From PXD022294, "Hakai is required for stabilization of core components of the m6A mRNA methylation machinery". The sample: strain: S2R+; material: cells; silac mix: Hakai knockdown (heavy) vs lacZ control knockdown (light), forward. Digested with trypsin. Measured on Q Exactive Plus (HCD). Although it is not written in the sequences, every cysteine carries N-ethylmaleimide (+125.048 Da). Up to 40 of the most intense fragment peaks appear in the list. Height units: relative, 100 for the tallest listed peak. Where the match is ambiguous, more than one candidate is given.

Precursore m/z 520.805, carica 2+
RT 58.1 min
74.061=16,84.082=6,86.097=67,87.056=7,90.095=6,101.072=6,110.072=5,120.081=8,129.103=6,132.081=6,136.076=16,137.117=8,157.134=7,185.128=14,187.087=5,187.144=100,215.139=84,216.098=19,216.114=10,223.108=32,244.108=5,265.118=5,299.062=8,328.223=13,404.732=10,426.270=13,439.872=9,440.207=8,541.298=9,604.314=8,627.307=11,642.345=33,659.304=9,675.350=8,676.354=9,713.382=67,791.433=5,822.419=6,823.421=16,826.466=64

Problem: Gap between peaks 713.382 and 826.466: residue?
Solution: For a gap of 113.084, the match is leucine or isoleucine (L/I), with residue mass 113.084.

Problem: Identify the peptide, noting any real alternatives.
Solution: TLIATDVAAR[+10.0083]
Reliability: almost certain, 99%
Could also be: none close

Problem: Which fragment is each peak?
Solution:
185.128  y1
426.270  y4
541.298  y5
642.345  y6
713.382  y7
826.466  y8
215.139  b2
328.223  b3
404.732  y8-18^2
74.061  a1
187.144  a2
86.097  imm L/I

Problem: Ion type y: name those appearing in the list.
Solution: y1, y4, y5, y6, y7 and y8.

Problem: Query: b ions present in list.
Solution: b2 and b3.

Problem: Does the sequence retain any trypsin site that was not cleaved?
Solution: None were missed.

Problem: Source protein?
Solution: Probable ATP-dependent RNA helicase Dbp45A (Dbp45A, Q07886), residues 304 to 313.